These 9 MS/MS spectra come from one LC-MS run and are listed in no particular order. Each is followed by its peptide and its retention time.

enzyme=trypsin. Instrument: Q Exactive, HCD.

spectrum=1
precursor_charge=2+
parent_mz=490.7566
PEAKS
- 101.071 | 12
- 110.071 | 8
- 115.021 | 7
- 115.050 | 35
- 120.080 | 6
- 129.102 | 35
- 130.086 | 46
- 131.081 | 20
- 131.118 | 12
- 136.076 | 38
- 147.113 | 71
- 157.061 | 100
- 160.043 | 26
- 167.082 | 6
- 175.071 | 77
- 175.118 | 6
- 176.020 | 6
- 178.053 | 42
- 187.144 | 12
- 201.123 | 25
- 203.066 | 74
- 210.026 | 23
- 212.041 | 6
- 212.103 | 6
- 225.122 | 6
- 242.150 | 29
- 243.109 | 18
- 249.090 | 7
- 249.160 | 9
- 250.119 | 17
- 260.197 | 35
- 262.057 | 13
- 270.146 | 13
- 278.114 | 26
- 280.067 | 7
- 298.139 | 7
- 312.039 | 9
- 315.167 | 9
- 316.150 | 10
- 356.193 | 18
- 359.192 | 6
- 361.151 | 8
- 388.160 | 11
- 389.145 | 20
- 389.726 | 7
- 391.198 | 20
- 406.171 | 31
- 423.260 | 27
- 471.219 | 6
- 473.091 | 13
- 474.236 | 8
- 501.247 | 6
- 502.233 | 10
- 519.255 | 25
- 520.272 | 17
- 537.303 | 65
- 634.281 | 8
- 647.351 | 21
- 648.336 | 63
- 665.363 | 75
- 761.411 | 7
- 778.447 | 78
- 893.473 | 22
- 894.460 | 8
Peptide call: SDLQNYIK
Confidence: 99%
Fragment annotation: {"y1": 147.113, "y2": 260.197, "y3": 423.260, "y4": 537.303, "y5": 665.363, "y6": 778.447, "y6++": 389.726, "y7": 893.473, "b2": 203.066, "b3": 316.150, "y1-H2O": 129.102, "y1-NH3": 130.086, "y4-NH3": 520.272, "y5-NH3": 648.336, "b3-H2O": 298.139, "a2": 175.071, "internal-LQ": 242.150, "internal-QN": 243.109, "internal-NY-CO": 250.119, "internal-NY": 278.114, "internal-LQN": 356.193, "internal-NYI": 391.198, "internal-QNY": 406.171, "internal-DLQN": 471.219, "internal-LQNY": 519.255, "immonium Q": 101.071, "immonium Y": 136.076}
Elution time: 39.6 minutes

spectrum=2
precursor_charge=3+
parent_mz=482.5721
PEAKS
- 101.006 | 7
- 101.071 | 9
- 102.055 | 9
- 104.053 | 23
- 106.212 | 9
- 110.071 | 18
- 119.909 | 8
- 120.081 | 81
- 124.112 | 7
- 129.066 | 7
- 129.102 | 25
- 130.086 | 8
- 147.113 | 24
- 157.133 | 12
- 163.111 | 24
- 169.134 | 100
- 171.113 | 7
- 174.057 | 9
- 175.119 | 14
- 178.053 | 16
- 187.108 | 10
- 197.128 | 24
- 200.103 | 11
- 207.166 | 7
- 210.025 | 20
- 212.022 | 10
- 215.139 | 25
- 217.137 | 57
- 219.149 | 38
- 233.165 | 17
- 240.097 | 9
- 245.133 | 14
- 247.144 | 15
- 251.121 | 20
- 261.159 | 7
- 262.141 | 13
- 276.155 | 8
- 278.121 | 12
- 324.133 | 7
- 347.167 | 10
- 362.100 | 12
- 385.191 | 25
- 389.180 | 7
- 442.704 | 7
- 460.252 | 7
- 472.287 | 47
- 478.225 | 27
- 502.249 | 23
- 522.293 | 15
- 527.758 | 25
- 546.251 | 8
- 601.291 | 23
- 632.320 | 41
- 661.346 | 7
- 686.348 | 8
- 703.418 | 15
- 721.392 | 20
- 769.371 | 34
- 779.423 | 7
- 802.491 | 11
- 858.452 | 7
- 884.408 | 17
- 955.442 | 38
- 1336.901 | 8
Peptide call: LMFVADHC[+57.0215]PSLR
Confidence: 99%
Fragment annotation: {"y1": 175.119, "y4": 472.287, "y5": 632.320, "y6": 769.371, "y6++": 385.191, "y7": 884.408, "y7++": 442.704, "y8": 955.442, "y8++": 478.225, "y9++": 527.758, "y10++": 601.291, "b2": 245.133, "a2": 217.137, "internal-VA": 171.113, "internal-FV-CO": 219.149, "internal-FV": 247.144, "internal-ADH": 324.133, "immonium M": 104.053, "immonium H": 110.071, "immonium F": 120.081}
Elution time: 42.7 minutes

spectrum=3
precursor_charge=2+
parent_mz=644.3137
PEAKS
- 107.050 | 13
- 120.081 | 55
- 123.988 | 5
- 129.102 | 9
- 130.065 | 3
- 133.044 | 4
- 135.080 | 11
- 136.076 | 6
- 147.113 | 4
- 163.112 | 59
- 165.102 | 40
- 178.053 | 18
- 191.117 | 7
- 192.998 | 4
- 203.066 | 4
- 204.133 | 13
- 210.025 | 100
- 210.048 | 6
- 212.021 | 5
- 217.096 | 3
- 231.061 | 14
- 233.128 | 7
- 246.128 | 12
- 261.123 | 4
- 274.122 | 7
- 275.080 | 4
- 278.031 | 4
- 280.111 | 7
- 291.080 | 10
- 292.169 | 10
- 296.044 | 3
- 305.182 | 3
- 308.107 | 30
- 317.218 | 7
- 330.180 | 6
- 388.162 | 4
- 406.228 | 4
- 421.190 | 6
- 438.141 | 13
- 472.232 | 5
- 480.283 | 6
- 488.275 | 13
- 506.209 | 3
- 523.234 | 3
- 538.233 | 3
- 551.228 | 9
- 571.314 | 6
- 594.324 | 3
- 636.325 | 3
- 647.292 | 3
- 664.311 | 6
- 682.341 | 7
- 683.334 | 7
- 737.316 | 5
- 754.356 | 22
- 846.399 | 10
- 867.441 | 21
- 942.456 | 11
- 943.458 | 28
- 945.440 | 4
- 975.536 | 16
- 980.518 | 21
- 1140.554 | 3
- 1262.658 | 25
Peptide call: FC[+57.0215]IIC[+57.0215]NYLGK
Confidence: 99%
Fragment annotation: {"y1": 147.113, "y2": 204.133, "y3": 317.218, "y4": 480.283, "y5": 594.324, "y6": 754.356, "y7": 867.441, "y8": 980.518, "y9": 1140.554, "b2": 308.107, "b3": 421.190, "y1-H2O": 129.102, "a2": 280.111, "internal-IC[+57.0215]N": 388.162, "internal-C[+57.0215]NY": 438.141, "internal-IC[+57.0215]NY": 551.228, "immonium F": 120.081, "immonium C(cam)": 133.044, "immonium Y": 136.076}
Elution time: 51.9 minutes

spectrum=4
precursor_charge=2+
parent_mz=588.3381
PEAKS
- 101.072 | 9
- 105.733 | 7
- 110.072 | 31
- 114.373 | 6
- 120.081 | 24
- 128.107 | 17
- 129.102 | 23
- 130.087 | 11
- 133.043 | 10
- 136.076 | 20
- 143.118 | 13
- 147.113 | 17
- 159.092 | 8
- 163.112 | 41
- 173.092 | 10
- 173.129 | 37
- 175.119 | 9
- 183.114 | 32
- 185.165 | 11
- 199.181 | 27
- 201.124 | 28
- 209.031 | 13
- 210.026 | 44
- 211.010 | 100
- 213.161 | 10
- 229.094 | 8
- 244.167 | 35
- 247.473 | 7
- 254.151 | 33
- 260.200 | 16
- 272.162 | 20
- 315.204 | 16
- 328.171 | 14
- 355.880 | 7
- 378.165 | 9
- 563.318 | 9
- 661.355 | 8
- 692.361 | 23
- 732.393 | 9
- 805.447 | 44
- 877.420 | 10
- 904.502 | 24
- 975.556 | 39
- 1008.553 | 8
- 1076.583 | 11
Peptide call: VTAVLETFAPK
Confidence: 99%
Fragment annotation: {"y1": 147.113, "y2": 244.167, "y3": 315.204, "y5": 563.318, "y6": 692.361, "y7": 805.447, "y8": 904.502, "y9": 975.556, "y10": 1076.583, "b2": 201.124, "b3": 272.162, "y1-H2O": 129.102, "y1-NH3": 130.087, "b2-H2O": 183.114, "b3-H2O": 254.151, "a2": 173.129, "internal-TA": 173.092, "internal-VL-CO": 185.165, "internal-VL": 213.161, "internal-ETF": 378.165, "immonium F": 120.081}
Elution time: 47.8 minutes

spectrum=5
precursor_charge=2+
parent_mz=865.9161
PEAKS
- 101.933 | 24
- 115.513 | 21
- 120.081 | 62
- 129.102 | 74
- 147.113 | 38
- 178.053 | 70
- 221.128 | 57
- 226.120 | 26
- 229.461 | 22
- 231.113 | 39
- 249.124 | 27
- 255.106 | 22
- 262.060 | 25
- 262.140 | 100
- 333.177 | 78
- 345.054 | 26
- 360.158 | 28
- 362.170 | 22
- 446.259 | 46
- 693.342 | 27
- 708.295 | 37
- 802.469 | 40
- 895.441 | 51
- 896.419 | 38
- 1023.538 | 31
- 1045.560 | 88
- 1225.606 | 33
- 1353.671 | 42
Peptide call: FTEESNKYNTALADK
Confidence: 99%
Fragment annotation: {"y1": 147.113, "y2": 262.140, "y3": 333.177, "y4": 446.259, "y8": 895.441, "y9": 1023.538, "y12": 1353.671, "b2": 249.124, "b6": 708.295, "y1-H2O": 129.102, "b2-H2O": 231.113, "b3-H2O": 360.158, "a2": 221.128, "immonium F": 120.081}
Elution time: 33.2 minutes

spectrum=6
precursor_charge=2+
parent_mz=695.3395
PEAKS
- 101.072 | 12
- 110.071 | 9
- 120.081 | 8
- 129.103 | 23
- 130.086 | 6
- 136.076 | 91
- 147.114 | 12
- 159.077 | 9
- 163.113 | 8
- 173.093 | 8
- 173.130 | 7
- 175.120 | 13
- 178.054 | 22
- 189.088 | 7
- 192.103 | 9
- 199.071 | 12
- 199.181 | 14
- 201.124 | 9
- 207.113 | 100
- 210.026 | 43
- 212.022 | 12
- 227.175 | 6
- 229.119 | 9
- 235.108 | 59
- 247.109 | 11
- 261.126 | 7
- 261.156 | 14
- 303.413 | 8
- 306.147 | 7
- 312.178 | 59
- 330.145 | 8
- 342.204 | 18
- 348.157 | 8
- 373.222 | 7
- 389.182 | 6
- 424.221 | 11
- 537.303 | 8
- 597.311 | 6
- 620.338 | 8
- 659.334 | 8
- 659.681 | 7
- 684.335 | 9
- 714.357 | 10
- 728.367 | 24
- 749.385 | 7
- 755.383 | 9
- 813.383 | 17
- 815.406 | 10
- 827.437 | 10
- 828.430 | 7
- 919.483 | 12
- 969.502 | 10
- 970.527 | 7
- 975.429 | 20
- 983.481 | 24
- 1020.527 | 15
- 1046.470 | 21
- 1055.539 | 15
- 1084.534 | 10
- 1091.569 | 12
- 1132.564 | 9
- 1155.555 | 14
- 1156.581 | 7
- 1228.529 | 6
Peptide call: AYATGLEM[+15.9949]LYNK
Confidence: 99%
Fragment annotation: {"y1": 147.114, "y2": 261.156, "y3": 424.221, "y4": 537.303, "y5": 684.335, "y6": 813.383, "y8": 983.481, "y9": 1084.534, "y10": 1155.555, "b2": 235.108, "b3": 306.147, "y1-H2O": 129.103, "y1-NH3": 130.086, "y5-CH4SO": 620.338, "y6-CH4SO": 749.385, "y8-CH4SO": 919.483, "y10-CH4SO": 1091.569, "b4-H2O": 389.182, "a2": 207.113, "immonium Y": 136.076}
Probably mixed in: DTQAC[+57.0215]TFTFGSR/2 at m/z 695.81, with y1 175.120, y6 714.357, y7 815.406, y8 975.429, y9 1046.470
Elution time: 44.8 minutes

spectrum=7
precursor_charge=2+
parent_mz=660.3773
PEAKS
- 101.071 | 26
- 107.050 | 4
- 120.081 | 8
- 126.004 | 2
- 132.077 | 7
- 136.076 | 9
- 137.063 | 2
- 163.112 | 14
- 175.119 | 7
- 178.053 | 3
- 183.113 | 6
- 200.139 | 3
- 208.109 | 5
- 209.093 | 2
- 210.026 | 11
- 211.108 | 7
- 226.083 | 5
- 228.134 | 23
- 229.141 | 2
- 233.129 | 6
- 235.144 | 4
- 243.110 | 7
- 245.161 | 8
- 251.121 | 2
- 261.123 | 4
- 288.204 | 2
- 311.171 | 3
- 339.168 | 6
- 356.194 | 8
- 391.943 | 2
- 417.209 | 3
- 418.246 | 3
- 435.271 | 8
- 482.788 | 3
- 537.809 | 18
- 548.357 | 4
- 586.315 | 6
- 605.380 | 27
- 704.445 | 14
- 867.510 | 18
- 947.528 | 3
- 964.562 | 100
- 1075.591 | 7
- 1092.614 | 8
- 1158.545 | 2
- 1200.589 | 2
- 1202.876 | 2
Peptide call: LNQPYVGIFLR
Confidence: 99%
Fragment annotation: {"y1": 175.119, "y2": 288.204, "y3": 435.271, "y4": 548.357, "y5": 605.380, "y6": 704.445, "y7": 867.510, "y8": 964.562, "y8++": 482.788, "y9": 1092.614, "b2": 228.134, "b3": 356.194, "y3-NH3": 418.246, "y8-NH3": 947.528, "y9-NH3": 1075.591, "b2-NH3": 211.108, "b3-NH3": 339.168, "a2": 200.139, "internal-PY-CO": 233.129, "internal-NQ": 243.110, "internal-PY": 261.123, "immonium Q": 101.071, "immonium F": 120.081, "immonium Y": 136.076}
Elution time: 54.7 minutes

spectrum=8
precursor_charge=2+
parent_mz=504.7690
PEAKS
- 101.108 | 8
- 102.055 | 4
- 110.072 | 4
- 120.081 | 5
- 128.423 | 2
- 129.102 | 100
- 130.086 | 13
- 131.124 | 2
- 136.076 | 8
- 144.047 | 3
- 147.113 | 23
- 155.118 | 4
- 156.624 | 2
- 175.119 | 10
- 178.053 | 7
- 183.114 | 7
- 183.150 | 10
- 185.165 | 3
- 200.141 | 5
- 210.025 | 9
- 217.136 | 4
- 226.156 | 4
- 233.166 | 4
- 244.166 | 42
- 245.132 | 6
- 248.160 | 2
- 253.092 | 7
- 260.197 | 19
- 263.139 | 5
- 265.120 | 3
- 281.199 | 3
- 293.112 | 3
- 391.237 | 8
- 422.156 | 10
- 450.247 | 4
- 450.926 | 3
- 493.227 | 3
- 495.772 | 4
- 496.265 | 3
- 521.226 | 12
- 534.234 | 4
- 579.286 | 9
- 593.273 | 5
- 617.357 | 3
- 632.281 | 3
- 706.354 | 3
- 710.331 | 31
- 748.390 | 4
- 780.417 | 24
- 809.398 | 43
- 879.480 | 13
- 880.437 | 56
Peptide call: KAVMEQFR
Confidence: 99%
Fragment annotation: {"y1": 175.119, "y3": 450.247, "y4": 579.286, "y5": 710.331, "y6": 809.398, "y7": 880.437, "b2": 200.141, "b2-NH3": 183.114, "b3-H2O": 281.199, "a1": 101.108, "immonium E": 102.055, "immonium F": 120.081}
Probably mixed in: KVYEEVIK/2 at m/z 504.29, with y1 147.113, y2 260.197, b3 391.237, b6 748.390, y6 780.417, y7 879.480
Elution time: 31.1 minutes

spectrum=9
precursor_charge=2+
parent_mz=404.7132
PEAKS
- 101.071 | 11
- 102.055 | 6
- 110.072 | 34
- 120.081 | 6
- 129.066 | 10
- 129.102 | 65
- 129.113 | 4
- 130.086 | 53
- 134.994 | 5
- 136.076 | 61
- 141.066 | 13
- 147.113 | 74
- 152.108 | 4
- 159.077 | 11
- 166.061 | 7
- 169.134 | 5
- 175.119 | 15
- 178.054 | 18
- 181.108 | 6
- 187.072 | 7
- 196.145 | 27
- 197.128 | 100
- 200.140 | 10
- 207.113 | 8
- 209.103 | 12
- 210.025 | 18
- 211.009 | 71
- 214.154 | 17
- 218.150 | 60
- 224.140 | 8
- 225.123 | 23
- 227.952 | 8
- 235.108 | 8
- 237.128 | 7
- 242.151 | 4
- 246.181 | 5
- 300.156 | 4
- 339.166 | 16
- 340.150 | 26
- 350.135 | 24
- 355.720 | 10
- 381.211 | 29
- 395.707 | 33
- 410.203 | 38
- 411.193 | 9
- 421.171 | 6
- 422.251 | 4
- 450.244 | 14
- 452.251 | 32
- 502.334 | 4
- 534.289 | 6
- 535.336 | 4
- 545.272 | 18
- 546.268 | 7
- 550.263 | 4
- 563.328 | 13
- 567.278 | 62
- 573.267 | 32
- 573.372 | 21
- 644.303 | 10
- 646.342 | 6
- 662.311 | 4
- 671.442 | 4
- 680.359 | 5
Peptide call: QLDAYAK
Confidence: 99%
Fragment annotation: {"y1": 147.113, "y2": 218.150, "y3": 381.211, "y4": 452.251, "y5": 567.278, "y6": 680.359, "b2": 242.151, "b6": 662.311, "y1-H2O": 129.102, "y1-NH3": 130.086, "y2-H2O": 200.140, "b2-H2O": 224.140, "b2-NH3": 225.123, "b3-H2O": 339.166, "b3-NH3": 340.150, "b4-H2O": 410.203, "b4-NH3": 411.193, "b5-H2O": 573.267, "b6-H2O": 644.303, "a1": 101.071, "a2": 214.154, "prec-H2O++": 395.707, "internal-DA-CO": 159.077, "internal-DA": 187.072, "internal-AY-CO": 207.113, "internal-AY": 235.108, "internal-LDA": 300.156, "internal-DAY": 350.135, "internal-DAYA": 421.171, "immonium Y": 136.076}
Elution time: 30.1 minutes